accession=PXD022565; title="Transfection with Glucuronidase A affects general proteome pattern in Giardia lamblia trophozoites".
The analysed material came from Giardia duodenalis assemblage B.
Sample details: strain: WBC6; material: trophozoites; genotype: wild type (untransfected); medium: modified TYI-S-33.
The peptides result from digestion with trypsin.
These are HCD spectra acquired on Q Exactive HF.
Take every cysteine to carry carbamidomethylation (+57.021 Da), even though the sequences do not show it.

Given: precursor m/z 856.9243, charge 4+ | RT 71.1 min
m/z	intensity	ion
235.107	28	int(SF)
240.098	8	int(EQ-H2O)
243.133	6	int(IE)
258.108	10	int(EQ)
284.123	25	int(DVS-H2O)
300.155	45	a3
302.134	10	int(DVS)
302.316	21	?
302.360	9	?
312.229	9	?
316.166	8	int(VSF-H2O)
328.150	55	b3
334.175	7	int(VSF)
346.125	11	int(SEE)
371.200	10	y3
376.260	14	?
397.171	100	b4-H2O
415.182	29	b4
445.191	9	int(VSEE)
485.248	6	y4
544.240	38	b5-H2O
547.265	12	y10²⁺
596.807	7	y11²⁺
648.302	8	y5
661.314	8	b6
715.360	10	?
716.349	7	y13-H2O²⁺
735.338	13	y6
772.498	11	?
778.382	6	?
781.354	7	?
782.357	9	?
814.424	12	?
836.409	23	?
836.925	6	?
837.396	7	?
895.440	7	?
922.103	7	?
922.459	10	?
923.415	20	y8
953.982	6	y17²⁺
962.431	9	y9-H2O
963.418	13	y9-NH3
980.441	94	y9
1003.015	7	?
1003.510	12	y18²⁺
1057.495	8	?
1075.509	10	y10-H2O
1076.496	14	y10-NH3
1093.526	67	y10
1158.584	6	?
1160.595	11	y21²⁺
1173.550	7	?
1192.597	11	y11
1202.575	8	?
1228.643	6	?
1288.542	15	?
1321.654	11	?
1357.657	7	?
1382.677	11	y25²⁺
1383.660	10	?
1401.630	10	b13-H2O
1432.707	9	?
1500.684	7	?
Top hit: (+42.01)-ADVSFVSEEVNSIVKDTIEQVIGSTSYNHSK
Est. probability: 90%
Close rivals: none in contention
Modifications: acetylation on the N-terminus | Mass error: -0.0 ppm | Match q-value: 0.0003 | Order taken from the database: A1-V3, F5-V6, S7-V10, N11-I13, K15-Q20, S24-T25, H29-K31